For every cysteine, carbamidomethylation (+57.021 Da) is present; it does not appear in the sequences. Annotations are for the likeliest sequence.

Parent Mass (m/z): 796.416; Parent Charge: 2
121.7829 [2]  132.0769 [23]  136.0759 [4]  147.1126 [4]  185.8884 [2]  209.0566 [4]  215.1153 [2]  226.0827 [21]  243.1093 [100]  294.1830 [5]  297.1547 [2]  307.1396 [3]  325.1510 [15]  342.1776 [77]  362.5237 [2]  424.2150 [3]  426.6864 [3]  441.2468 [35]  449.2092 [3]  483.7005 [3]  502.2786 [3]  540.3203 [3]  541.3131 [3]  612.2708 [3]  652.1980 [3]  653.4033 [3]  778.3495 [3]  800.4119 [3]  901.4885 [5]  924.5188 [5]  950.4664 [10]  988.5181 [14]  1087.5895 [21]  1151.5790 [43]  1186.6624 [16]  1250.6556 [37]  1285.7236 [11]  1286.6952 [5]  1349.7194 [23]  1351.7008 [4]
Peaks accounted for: imm. Y = 136.08, y1 = 147.11, a2 = 215.12, b2-NH3 = 226.08, b2 = 243.11, y2 = 294.18, b3-NH3 = 325.15, b3 = 342.18, b4 = 441.25, internal-STM(ox)L = 449.21, y4 = 540.32, y5 = 653.40, y7 = 901.49, y8-CH4SO = 924.52, y8 = 988.52, y9-CH4SO = 1087.59, b10 = 1151.58, y10 = 1250.66, y11-CH4SO = 1285.72, y11 = 1349.72
Plausible peptides:
* NQVVYSTM(ox)LVFFK (99%)
Mods: oxidation on M8 | Chemical formula: C75H114N16O20S | Theoretical neutral mass: 1590.8116 Da | Matched intensity: 81% | Protein: Integrator complex subunit 10 (INTS10, Q9NVR2) | Location: 308-320 | Organism: Homo sapiens

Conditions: Taxonomy: Homo sapiens. Cleaved with trypsin. Ions fragmented via HCD.